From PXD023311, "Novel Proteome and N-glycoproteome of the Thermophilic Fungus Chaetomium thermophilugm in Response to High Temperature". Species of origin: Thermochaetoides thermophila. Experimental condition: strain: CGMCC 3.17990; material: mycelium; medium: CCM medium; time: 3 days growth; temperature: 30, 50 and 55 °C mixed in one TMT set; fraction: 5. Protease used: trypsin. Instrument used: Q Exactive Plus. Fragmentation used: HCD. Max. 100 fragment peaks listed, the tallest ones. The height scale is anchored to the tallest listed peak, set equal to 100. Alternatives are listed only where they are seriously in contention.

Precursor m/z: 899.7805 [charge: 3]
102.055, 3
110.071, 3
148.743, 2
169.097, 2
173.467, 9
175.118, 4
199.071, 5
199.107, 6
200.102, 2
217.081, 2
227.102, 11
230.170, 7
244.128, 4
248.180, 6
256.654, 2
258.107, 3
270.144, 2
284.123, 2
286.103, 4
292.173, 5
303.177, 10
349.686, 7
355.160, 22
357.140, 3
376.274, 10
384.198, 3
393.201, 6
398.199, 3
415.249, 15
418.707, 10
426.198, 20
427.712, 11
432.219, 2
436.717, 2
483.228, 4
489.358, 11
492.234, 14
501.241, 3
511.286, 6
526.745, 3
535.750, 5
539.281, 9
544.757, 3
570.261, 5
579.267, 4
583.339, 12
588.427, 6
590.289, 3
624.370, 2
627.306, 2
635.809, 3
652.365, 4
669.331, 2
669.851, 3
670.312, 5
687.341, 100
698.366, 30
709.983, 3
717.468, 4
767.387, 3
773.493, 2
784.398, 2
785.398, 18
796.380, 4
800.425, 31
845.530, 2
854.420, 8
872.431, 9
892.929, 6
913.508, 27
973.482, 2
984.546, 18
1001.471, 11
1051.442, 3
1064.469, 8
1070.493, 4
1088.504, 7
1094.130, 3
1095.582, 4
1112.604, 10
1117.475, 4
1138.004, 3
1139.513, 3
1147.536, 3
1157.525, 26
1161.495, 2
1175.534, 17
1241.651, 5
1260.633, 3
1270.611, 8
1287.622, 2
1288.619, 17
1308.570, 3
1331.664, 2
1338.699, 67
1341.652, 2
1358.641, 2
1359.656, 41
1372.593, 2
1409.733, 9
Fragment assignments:
ion	m/z
imm. E	102.06
int. PA	169.10
y1	175.12
int. SE-H2O	199.07
int. PE-CO	199.11
int. QA	200.10
int. SE	217.08
int. PE	227.10
intact tag	230.17
int. EQ	258.11
int. PAD	284.12
y2	303.18
int. PEQ	355.16
b2	415.25
int. APEQ	426.20
y3	432.22
int. PEQAL	539.28
b4	583.34
y5	590.29
int. PEQALL	652.37
y6-H2O	669.33
y12++	669.85
y6-NH3	670.31
y6	687.34
b5	698.37
b6-H2O	767.39
b6	785.40
y7	800.43
b7-H2O	854.42
b7	872.43
y8	913.51
a8	973.48
y9	984.55
b8	1001.47
b9-H2O	1070.49
b9	1088.50
y10-NH3	1095.58
y10	1112.60
a10	1147.54
b10-H2O	1157.53
b10	1175.53
y11	1241.65
a11	1260.63
b11-H2O	1270.61
b11	1288.62
a12	1331.66
y12	1338.70
b12-H2O	1341.65
b12	1359.66
y13	1409.73
Match: (tmt)-ANPADSSESSLAPEQALLPSAEQR [90%]
Molecular formula: C110[13C]4H186N31[15N]O43; Mass error: -9.6 ppm; Share of listed intensity explained: 74%; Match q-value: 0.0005; Neutral mass: 2696.320 Da; Residues the ladder does not order: A1-N2, P3-A4, S20-A21